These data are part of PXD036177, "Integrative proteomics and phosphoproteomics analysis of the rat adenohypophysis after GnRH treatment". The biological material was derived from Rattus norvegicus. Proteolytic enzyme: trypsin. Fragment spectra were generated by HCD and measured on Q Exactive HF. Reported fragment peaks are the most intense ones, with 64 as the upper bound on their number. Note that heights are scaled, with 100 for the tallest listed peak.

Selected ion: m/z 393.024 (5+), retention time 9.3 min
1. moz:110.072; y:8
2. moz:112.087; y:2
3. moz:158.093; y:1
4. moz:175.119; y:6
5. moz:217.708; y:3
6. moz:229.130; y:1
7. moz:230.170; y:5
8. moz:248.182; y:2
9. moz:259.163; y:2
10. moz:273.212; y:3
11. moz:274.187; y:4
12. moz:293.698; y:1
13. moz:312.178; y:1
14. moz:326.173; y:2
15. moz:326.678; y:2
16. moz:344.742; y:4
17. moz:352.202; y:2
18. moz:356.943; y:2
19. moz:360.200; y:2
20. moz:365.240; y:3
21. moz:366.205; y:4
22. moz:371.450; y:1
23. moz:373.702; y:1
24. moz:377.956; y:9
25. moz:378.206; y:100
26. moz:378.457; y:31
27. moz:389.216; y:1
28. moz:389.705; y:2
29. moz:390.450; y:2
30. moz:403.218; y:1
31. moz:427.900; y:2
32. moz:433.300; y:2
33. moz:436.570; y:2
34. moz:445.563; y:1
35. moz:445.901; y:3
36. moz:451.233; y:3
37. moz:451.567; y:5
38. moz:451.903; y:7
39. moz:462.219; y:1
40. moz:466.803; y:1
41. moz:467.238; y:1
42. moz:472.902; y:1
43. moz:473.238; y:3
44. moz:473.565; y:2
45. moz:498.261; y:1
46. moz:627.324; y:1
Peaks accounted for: immonium H (110.072), immonium R-NH3 (112.087), y1-NH3 (158.093), y1 (175.119), intact tag (230.170), y2 (274.187), b2++ (344.742), y3 (389.216), b4++ (466.803), y5 (627.324)
Putative peptide: (+229.16)-TK(+229.16)PFQHHTHDVR (good, 90%)
Modified residues: a TMT 6/10/11-plex tag on the N-terminus and a TMT 6/10/11-plex tag on K2
Explained intensity: 14%
Bonds covered: 6 of 11
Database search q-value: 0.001
From protein: U3 small nucleolar RNA-associated protein 4 homolog (Utp4, Q5I0C9)
Location: 280-291
Organism: Rattus norvegicus
Residues the ladder does not order: T1-K2, P3-F4, Q5-H7, T8-H9